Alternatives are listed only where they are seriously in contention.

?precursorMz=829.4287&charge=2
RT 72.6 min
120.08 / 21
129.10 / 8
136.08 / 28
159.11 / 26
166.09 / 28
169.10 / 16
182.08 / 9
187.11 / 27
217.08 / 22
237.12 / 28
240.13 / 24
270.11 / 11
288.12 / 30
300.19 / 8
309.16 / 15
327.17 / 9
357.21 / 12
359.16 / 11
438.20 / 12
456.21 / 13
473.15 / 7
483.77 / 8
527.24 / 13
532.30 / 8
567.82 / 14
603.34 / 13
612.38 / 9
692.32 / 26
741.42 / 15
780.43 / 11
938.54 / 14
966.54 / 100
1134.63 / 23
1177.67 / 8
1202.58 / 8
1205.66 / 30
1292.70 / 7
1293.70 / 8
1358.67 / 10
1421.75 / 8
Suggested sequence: SVIGVREPQPAASEAF
Match probability: 0.99
Theoretical neutral mass: 1656.8471 Da
Intensity explained: 87%
From protein: PRKCA-binding protein (PICK1, Q9NRD5)
Protein positions: 192-207
Neutral mass: 1656.843 Da
Stretches of unproven order: S1-V2, P8-Q9
What each peak is: 120.08 (immonium F) | 159.11 (a2+) | 166.09 (y1+) | 169.10 (b2-H2O+) | 187.11 (b2+) | 217.08 (int(SE)) | 237.12 (y2+) | 240.13 (int(PAA)) | 270.11 (int(ASE-H2O)) | 288.12 (int(ASE)) | 300.19 (b3+) | 327.17 (int(PAAS)) | 357.21 (b4+) | 359.16 (int(AASE)) | 456.21 (int(PAASE)) | 483.77 (b9++) | 527.24 (int(PAASEA)) | 532.30 (b10++) | 567.82 (b11++) | 603.34 (b12++) | 612.38 (b6+) | 692.32 (y7+) | 741.42 (b7+) | 938.54 (a9+) | 966.54 (b9+) | 1134.63 (b11+) | 1177.67 (a12+) | 1202.58 (y11+) | 1205.66 (b12+) | 1292.70 (b13+) | 1293.70 (b13+ isotope) | 1358.67 (y13+) | 1421.75 (b14+)

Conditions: The sample was sourced from Homo sapiens. Recorded for this sample: material: prefrontal cortex, sarkosyl-insoluble filament extract; clinical group: FTLD-TDP type C; extract: sarkosyl-insoluble, chymotrypsin digest; fraction: 2. The peptides result from digestion with chymotrypsin. Note that the data were acquired on Q Exactive Plus with HCD fragmentation.